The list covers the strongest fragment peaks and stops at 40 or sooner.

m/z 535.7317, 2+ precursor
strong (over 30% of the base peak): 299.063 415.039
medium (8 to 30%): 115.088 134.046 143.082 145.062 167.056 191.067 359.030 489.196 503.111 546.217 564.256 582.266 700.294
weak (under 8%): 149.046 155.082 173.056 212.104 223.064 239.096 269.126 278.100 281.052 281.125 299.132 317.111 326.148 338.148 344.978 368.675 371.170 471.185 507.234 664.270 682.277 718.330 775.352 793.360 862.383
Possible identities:
1) AAGGGGPGGPGGSGD | very high
Modified residues: none | Formula: C41H63N15O19 | Precursor mass error: +6.0 ppm | Matched intensity: 52% | Bonds covered: 7 of 14 | Source protein: E3 ubiquitin-protein ligase CBL-C (CBLC, Q9ULV8) | Observed mass: 1069.449 Da | Order not shown by the fragments: P7-G8, P10-G12
Fragment ions: a(2) at 115.088, y(1) at 134.046, b(2) at 143.082, internal GS at 145.062, internal GP at 155.082, y(2)-H2O at 173.056, y(2) at 191.067, internal GGP at 212.104, internal GGGP at 269.126, y(3) at 278.100, y(4)-H2O at 317.111, b(6) at 371.170, y(6)-H2O at 471.185, y(6) at 489.196, b(8)-H2O at 507.234, y(7) at 546.217, b(9)-H2O at 564.256, b(9) at 582.266, y(9)-H2O at 682.277, y(9) at 700.294, b(11)-H2O at 718.330, b(12)-H2O at 775.352, b(12) at 793.360, b(13)-H2O at 862.383

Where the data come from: Taxonomy: Homo sapiens. Peptide fragmentation: HCD.